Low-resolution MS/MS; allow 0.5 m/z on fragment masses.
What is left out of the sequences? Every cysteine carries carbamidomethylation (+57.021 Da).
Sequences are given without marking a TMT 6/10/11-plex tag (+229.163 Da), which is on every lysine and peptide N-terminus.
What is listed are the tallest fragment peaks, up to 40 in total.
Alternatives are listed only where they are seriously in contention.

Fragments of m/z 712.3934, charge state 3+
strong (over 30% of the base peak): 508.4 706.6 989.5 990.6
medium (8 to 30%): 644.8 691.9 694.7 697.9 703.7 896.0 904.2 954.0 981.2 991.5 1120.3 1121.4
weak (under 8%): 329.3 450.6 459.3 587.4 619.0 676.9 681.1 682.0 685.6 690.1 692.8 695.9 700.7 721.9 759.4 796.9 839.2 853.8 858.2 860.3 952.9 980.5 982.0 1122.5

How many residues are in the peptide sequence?
It has 16 residues.

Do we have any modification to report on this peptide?
No reportable modification.

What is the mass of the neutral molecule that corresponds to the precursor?
Using (m/z − 1.00728) × 3, the mass is 2134.158 Da.

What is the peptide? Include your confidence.
1. VTLKDGTNTQCGGLGR: 99%

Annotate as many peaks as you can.
329.3 b1; 459.3 y5; 508.4 b5^2+; 587.4 b7^2+; 644.8 b8^2+; 694.7 b9^2+; 706.6 parent-H2O^3+; 796.9 y13^2+; 839.2 b11^2+; 853.8 y14^2+; 896.0 b13^2+; 904.2 y15^2+; 981.2 b15^2+; 1120.3 y11; 1121.4 y11 isotope

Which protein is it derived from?
DNA repair protein RAD59 (RAD59, Q12223), residues 136 to 151.

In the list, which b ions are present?
b1, b5, b7, b8, b9, b11, b13 and b15.

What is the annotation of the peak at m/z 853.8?
Peak m/z 853.8 -> y14^2+: the last 14 residues (LKDGTNTQCGGLGR), charge 2+.